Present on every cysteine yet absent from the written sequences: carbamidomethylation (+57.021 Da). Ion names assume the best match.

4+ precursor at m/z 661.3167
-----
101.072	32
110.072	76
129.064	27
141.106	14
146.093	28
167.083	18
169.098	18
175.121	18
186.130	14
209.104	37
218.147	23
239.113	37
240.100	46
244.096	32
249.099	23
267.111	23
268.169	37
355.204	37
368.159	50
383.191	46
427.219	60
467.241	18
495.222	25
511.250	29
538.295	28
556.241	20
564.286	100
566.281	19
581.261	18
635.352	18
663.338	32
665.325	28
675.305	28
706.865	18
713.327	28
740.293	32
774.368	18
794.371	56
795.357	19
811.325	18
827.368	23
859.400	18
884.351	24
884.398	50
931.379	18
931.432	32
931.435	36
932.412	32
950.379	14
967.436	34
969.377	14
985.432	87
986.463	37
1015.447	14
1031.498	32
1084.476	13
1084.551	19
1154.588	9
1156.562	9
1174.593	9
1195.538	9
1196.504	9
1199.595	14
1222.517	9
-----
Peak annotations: a1 at 101.072, imm(H) at 110.072, internal PA at 169.098, internal HA at 209.104, y2 at 218.147, b2-H2O at 239.113, b2-NH3 at 240.100, internal EH-H2O at 249.099, internal EH at 267.111, y3 at 355.204, b3-H2O at 368.159, internal PAVD at 383.191, internal EPSL at 427.219, internal PAVDQ at 511.250, b10-H2O(2+) at 564.286, y5-NH3 at 581.261, b6-H2O at 665.325, y6 at 713.327, b7-H2O at 794.371, b7-NH3 at 795.357, y7 at 827.368, y8 at 884.398, b8-H2O at 931.432, b8-NH3 at 932.412, y9-H2O at 967.436, y9 at 985.432, b9-NH3 at 1031.498, y11-NH3 at 1195.538
ID: QQEPSLEHVPAVDQVTGNDQDHAK [0.90]
Mods: none | Chemical formula: C110H172N34O42 | Precursor mass error: +0.3 ppm | Matched intensity: 60% | Bonds covered: 6 of 23

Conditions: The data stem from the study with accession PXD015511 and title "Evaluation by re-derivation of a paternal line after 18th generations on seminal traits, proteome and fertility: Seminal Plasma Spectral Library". Source species: Oryctolagus cuniculus. Recorded for this sample: strain: paternal line R; material: seminal plasma; extract: 1D SDS-PAGE gel slices, in-gel trypsin digest. Digestion enzyme: trypsin. MS used: TripleTOF 5600.